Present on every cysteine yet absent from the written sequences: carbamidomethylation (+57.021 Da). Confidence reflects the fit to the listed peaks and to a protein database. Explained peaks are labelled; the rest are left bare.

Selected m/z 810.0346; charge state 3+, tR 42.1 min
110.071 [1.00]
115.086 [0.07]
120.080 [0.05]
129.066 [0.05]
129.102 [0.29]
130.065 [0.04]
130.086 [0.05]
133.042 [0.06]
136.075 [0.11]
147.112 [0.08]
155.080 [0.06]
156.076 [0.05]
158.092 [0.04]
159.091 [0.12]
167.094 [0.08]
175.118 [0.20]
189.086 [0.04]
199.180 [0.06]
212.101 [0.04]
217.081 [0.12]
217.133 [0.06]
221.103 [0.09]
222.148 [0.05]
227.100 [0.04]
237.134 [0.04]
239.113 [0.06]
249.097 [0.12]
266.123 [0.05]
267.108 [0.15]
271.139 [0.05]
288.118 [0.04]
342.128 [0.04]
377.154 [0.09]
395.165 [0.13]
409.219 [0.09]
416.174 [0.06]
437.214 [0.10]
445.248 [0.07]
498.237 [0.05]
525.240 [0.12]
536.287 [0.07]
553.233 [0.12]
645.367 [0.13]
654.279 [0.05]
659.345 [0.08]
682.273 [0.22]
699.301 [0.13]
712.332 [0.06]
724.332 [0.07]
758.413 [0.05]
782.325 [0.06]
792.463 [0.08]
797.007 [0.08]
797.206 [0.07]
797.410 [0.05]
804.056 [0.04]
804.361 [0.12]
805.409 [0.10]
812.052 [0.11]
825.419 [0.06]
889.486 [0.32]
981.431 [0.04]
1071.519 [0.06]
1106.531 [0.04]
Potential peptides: unidentified
Observed mass: 2427.082 Da

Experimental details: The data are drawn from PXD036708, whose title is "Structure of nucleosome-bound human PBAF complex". The sample derives from Homo sapiens. PBAF (expressed in Expi293F cells) mixed 1:1 with acetylated nucleosome plus ADP-BeF3, cross-linked with DSS, acetone precipitated, reduced, alkylated, trypsin digested, C18 desalted; EASY-nLC, Q Exactive DDA, pLink2 analysis. The sample: strain: Expi293F; material: purified recombinant PBAF complex bound to acetylated nucleosome; treatment: DSS cross-linking with ADP-BeF3. Digestion of the proteins employed trypsin. The spectra come from Q Exactive, and fragmentation was by HCD.